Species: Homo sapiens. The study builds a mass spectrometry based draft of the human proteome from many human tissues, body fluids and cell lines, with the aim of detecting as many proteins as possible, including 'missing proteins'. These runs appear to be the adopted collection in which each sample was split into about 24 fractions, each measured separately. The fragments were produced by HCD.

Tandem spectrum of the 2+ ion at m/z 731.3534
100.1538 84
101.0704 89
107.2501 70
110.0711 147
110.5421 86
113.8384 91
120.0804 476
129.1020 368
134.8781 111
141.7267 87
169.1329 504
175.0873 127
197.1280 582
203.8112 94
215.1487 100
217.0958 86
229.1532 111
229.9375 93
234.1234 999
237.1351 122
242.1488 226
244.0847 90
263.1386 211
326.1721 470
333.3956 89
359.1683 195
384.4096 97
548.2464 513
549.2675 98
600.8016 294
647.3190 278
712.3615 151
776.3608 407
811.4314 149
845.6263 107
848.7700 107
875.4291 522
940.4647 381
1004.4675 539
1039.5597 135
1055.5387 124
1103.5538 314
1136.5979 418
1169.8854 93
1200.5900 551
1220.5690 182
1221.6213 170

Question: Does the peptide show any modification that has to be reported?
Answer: Yes. On the peptide: oxidation on M10.

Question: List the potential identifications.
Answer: NFPVEVEVPM(ox)ER
Certainty: almost certain, 99%

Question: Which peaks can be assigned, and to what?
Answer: 120.0804 = imm. F, 169.1329 = internal PV-CO, 197.1280 = internal PV, 234.1234 = a2, 326.1721 = internal PVE, 359.1683 = b3, 548.2464 = y4, 600.8016 = y10^2, 647.3190 = y5, 712.3615 = y6-CH4SO, 776.3608 = y6, 811.4314 = y7-CH4SO, 875.4291 = y7, 1004.4675 = y8, 1103.5538 = y9, 1136.5979 = y10-CH4SO, 1200.5900 = y10

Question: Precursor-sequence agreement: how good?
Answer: The calculated m/z comes out at 731.3558, for an error of -3.2 ppm.